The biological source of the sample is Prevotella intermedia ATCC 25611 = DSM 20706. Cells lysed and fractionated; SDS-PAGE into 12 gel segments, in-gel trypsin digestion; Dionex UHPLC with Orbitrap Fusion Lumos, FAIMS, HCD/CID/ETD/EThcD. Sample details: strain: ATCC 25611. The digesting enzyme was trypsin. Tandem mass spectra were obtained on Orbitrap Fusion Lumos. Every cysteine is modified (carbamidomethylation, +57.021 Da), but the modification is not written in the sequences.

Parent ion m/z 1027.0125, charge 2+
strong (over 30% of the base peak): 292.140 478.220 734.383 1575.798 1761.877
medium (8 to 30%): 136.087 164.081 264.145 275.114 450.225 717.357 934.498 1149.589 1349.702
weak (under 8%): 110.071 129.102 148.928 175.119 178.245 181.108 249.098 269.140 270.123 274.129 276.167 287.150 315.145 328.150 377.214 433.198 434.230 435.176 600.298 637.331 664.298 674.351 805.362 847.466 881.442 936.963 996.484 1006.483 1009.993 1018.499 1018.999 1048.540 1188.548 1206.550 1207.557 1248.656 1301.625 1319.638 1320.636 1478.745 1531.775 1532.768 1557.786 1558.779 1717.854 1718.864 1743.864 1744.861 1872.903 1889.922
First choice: [Delta:H(2)C(2)]-HQWPETVTNSIPPYTTR 85%
Modifications: an acetaldehyde adduct on the N-terminus
Monoisotopic mass: 2052.0065 Da
Mass error: +1.9 ppm
Intensity explained: 87%
Backbone bonds with an ion: 15 of 16
Order not fixed by the main ion series: P13-Y14
Fragment matches:
m/z 110.071: Imm-H
m/z 136.087: a1
m/z 164.081: b1
m/z 175.119: y1
m/z 264.145: a2
m/z 274.129: b2-H2O
m/z 275.114: b2-NH3
m/z 276.167: y2
m/z 287.150: int QW-CO
m/z 292.140: b2
m/z 315.145: int QW
m/z 328.150: int PET
m/z 377.214: y3
m/z 450.225: a3
m/z 478.220: b3
m/z 637.331: y5
m/z 717.357: y6-NH3
m/z 734.383: y6
m/z 805.362: b6
m/z 847.466: y7
m/z 881.442: y15++
m/z 934.498: y8
m/z 936.963: y16-NH3++
m/z 1018.499: p-NH3++
m/z 1018.999: p-NH3++ isotope
m/z 1048.540: y9
m/z 1149.589: y10
m/z 1188.548: b10-H2O
m/z 1206.550: b10
m/z 1248.656: y11
m/z 1301.625: b11-H2O
m/z 1319.638: b11
m/z 1320.636: b11 isotope
m/z 1349.702: y12
m/z 1478.745: y13
m/z 1557.786: y14-H2O
m/z 1558.779: y14-NH3
m/z 1575.798: y14
m/z 1743.864: y15-H2O
m/z 1744.861: y15-NH3
m/z 1761.877: y15
m/z 1872.903: y16-NH3
m/z 1889.922: y16